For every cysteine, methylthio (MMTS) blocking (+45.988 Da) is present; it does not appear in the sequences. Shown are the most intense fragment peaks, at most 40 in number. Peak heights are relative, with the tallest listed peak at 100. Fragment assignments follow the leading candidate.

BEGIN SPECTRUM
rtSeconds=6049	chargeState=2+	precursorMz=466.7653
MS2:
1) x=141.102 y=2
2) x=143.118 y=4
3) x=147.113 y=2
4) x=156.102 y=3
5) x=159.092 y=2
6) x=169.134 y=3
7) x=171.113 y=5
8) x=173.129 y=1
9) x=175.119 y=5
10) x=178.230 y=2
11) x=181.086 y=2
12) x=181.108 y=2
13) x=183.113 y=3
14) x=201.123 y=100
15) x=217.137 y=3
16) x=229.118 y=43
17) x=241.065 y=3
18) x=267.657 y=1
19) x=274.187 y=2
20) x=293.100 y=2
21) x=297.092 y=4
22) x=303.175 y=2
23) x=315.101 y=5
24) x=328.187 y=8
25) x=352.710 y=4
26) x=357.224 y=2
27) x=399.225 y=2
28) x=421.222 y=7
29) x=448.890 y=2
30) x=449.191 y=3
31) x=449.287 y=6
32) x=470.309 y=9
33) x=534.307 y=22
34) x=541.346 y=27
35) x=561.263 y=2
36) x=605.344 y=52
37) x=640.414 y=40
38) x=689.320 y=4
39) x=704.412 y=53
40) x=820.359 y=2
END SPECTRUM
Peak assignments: 143.118 (internal VA-CO), 171.113 (internal VA), 175.119 (y(1)), 201.123 (a(2)), 229.118 (b(2)), 267.657 (y(4) 2+), 274.187 (y(2)), 303.175 (y(5) 2+), 328.187 (b(3)), 352.710 (y(6) 2+), 357.224 (y(3)-CH4SO), 399.225 (b(4)), 421.222 (y(3)), 470.309 (y(4)-CH4SO), 534.307 (y(4)), 541.346 (y(5)-CH4SO), 605.344 (y(5)), 640.414 (y(6)-CH4SO), 704.412 (y(6))
Sequence: DIVALM(+15.99)VR (firm)
Chemical formula: C40H73N11O12S
Calculated mass: 931.5161 Da
Mass error: -0.0 ppm
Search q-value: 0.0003
Protein: DNA topoisomerase 2-alpha (Top2a, Q01320)
Precursor neutral mass: 931.516 Da

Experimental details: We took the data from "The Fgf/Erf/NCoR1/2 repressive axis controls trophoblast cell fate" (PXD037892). The sample was prepared from Mus musculus. Experimental condition: strain: TSGFP trophoblast stem cell line; material: trophoblast stem cells; genotype: Tbl1x-3xFlag overexpression; treatment: PD0325901; dose: 3 µM; extract: anti-FLAG co-immunoprecipitation of nuclear extract, on-bead digest; method: Orbitrap Fusion Lumos. Enzyme used for proteolysis: trypsin. Fragmentation used: HCD.